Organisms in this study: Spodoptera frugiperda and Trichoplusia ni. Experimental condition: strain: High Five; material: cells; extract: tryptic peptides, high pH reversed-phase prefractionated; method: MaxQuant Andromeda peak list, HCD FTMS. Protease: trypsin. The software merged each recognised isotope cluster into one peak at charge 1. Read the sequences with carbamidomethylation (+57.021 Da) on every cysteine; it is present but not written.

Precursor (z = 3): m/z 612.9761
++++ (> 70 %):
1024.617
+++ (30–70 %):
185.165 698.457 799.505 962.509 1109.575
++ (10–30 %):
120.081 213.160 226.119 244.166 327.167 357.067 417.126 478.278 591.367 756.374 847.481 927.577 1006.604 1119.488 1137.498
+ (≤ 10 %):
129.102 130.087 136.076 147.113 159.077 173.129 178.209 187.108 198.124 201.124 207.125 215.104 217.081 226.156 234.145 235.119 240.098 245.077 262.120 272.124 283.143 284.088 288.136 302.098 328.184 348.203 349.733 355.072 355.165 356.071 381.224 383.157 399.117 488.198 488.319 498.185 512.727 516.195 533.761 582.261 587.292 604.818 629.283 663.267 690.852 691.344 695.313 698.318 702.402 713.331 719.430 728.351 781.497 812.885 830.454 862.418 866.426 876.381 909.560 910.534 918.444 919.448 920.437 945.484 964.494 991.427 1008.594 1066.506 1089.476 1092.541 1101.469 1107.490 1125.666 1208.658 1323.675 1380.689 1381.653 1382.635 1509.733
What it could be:
#1 LVDEGDVFDQQLPHPK	99%
Mods: none
Chemical formula: C82H125N21O27
Precursor error: +0.6 ppm
Intensity explained: 40%
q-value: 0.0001
Peak annotations: 1109.575 = y9; 185.165 = a2; 962.509 = y8; 478.278 = y4; 417.126 = internal DEGD; 244.166 = y2; 120.081 = imm(F); 591.367 = y5; 847.481 = y7; 213.160 = b2; 830.454 = y7-NH3; 1509.733 = y13; 719.430 = y6; 302.098 = internal DEG; 812.885 = y14(2+); 629.283 = b6; 381.224 = y3; 1208.658 = y10; 690.852 = y12(2+); 328.184 = b3; 147.113 = y1; 1380.689 = y12; 1101.469 = b10-NH3; 272.124 = internal GDV; 945.484 = y8-NH3; 129.102 = y1-H2O; 728.351 = b7; 862.418 = y15(2+); 284.088 = internal DEG-H2O; 702.402 = y6-NH3; 1323.675 = y11; 604.818 = y10(2+); 226.156 = y2-H2O; 1092.541 = y9-NH3; 348.203 = internal LPH; 130.087 = y1-NH3